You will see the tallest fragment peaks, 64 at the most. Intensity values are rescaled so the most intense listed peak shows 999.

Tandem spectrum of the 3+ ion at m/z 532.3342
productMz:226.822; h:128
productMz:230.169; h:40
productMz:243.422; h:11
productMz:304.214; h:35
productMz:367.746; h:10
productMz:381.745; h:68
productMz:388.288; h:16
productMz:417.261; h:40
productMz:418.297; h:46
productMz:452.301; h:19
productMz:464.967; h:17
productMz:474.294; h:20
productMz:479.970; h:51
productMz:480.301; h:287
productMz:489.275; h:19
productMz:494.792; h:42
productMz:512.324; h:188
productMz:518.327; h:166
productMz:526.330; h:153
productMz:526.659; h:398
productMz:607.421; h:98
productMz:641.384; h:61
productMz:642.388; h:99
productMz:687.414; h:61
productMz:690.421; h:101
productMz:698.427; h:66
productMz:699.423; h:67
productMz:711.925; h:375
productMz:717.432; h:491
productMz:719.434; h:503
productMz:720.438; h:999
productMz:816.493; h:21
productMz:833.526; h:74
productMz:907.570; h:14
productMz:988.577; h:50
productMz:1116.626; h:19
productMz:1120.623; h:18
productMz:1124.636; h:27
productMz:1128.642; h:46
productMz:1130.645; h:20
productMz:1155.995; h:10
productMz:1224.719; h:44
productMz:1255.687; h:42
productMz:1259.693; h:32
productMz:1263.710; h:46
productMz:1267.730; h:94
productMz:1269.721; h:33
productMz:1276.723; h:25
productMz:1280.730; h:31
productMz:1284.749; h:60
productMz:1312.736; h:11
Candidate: [TMTpro]-LSTRPEK[TMTpro]R [favoured]
Assigned peaks: {"719.43": "y_3-NH3", "526.66": "precursor-NH3^3", "526.33": "precursor-H2O^3", "607.42": "y_2", "833.53": "y_4", "381.75": "b_4^2", "988.58": "b_6", "418.30": "b_1", "494.79": "b_6^2", "417.26": "y_4^2", "304.21": "y_2^2", "816.49": "y_4-NH3"}

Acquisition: Proteolysis: trypsin. Recorded on Orbitrap Fusion Lumos.